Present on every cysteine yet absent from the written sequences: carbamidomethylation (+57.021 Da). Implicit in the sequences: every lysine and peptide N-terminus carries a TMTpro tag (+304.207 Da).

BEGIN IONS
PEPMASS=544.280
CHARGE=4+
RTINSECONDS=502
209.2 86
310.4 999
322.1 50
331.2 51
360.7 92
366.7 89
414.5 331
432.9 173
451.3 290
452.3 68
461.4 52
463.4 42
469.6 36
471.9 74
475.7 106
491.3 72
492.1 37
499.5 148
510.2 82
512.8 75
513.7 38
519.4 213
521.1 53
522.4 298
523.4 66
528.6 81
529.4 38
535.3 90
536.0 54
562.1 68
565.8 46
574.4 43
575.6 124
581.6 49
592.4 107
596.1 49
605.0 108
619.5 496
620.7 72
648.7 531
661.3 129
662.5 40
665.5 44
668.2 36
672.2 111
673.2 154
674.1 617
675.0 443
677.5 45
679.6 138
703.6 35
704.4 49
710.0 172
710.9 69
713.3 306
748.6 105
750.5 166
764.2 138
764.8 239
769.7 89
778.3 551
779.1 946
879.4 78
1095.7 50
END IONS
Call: GETSAESEHDAHPAK
Confidence: 99%
Monoisotopic mass: 2173.0897 Da
Explained intensity: 67%
Protein: Na(+)/H(+) exchange regulatory cofactor NHE-RF3 (Pdzk1, Q9JIL4)
Protein's organism: Mus musculus
Order not shown by the fragments: G1-E2
Labelled peaks: 310.4 y3++; 674.1 b10++; 778.3 b12++; 648.7 y9++; 619.5 y3; 414.5 y5++; 713.3 y10++; 522.4 y2; 451.3 y1; 519.4 b12+++; 432.9 y9+++; 710.0 b11++; 750.5 b5; 499.5 y11+++; 661.3 b4-H2O; 575.6 b14+++; 605.0 y8++; 592.4 b3; 475.7 y10+++; 748.6 y11++; 360.7 y7+++; 769.7 b12-H2O++; 528.6 y12+++; 879.4 b6; 471.9 y6++; 620.7 y3 iso1; 491.3 b2; 452.3 y1 iso1; 523.4 y2 iso1; 1095.7 b8; 665.5 b10-H2O++; 574.4 b3-H2O; 463.4 a2; 662.5 b4-H2O iso1

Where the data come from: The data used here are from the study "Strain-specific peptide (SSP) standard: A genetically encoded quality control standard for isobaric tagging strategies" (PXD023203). The material is from Mus musculus. Mouse liver proteins digested with trypsin, peptides labelled with TMTpro 16-plex, pooled 1:1 across channels, C18 SPE; Orbitrap Eclipse LC-MS with hrMS2, SPS-MS3 or RTS-MS3 acquisition, with or without FAIMS. Conditions of this sample: material: liver; mixed channels: liver from 8 mouse strains (129S1/SvImJ, A/J, C57BL/6J, CAST/EiJ, NOD/ShiLtJ, NZO/HlLtJ, PWK/PhJ, WSB/EiJ). Proteolytic enzyme: trypsin. The fragmentation method was CID, and the measurements were made on Orbitrap Eclipse. Low-resolution MS/MS; allow 0.5 m/z on fragment masses.